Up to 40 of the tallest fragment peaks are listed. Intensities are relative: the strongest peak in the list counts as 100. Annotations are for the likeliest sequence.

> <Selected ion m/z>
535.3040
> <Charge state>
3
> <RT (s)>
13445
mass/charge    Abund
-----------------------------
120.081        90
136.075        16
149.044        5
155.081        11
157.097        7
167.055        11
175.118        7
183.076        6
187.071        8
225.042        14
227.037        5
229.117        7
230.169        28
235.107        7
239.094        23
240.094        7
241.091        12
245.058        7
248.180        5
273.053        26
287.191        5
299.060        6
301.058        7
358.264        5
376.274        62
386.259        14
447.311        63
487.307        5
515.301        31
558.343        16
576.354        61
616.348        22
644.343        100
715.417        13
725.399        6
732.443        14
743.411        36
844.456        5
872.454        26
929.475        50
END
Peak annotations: b4 = 644.343, y2 = 447.311, y1 = 376.274, y3 = 576.354, b7 = 929.475, b5 = 743.411, b3 = 515.301, intact tag = 230.169, b6 = 872.454, a4 = 616.348, y3-H2O = 558.343, b2 = 386.259, y5 = 732.443, y5-NH3 = 715.417, int(EG) = 187.071, int(VE) = 229.117, int(GV) = 157.097, b5-H2O = 725.399, b1 = 287.191, a2 = 358.264, y6-NH3 = 844.456, a3 = 487.307
Proposed peptide: [+229.1629]-GVEQ[+0.9840]VEGVEAK[+229.1629]
P(correct): 99%
Modified residues: a TMT 6/10/11-plex tag on the N-terminus, deamidation on Q4 and a TMT 6/10/11-plex tag on K11 | Elemental formula: C64[13C]8H120N14[15N]2O24 | Theoretical neutral mass: 1602.8870 Da | Mass error: +1.9 ppm | Bond coverage: 10 of 10 | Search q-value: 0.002 | Residues the ladder does not order: none

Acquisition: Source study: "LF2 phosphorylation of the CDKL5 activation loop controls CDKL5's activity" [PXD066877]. Species of origin: Chlamydomonas reinhardtii. Recorded for this sample: method: TMT 6-plex, Q Exactive Plus. The peptides come from proteins digested with trypsin. Frag. method: HCD.